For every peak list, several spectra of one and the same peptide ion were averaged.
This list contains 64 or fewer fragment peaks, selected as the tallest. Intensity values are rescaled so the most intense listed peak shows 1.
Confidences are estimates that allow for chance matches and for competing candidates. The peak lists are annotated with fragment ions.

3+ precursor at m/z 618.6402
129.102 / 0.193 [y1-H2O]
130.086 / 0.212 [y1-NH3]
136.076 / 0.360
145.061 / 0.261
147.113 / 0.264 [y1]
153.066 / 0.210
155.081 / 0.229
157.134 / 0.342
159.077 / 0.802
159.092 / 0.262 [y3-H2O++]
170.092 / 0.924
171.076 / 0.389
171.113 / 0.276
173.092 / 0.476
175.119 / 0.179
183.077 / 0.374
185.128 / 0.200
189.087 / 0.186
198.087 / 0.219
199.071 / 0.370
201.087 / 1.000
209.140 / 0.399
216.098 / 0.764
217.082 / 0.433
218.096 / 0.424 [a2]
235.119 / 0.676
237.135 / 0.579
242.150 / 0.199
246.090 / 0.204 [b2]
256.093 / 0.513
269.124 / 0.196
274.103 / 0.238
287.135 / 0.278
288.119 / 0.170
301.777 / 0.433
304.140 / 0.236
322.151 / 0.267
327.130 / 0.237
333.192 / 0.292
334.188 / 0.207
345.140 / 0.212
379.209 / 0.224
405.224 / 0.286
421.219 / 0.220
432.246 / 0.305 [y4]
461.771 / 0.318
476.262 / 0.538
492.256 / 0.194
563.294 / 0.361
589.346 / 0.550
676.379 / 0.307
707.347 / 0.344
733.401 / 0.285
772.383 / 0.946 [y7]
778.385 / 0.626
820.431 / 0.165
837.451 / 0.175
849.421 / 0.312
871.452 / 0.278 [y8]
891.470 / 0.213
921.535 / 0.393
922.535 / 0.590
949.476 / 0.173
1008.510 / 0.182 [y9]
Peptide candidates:
  NMSDVVSLHVPENPSTK | probable, 90%
PTMs: none
Monoisotopic mass: 1852.8989 Da
Protein: D-3-phosphoglycerate dehydrogenase (serA, P0A9T0)
Organism: Escherichia coli
Residues whose order the peaks leave open: N1-M2, S3-L8, P11-N13, P14-T16

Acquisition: The sample was obtained from Escherichia coli. Fragmentation was done with HCD.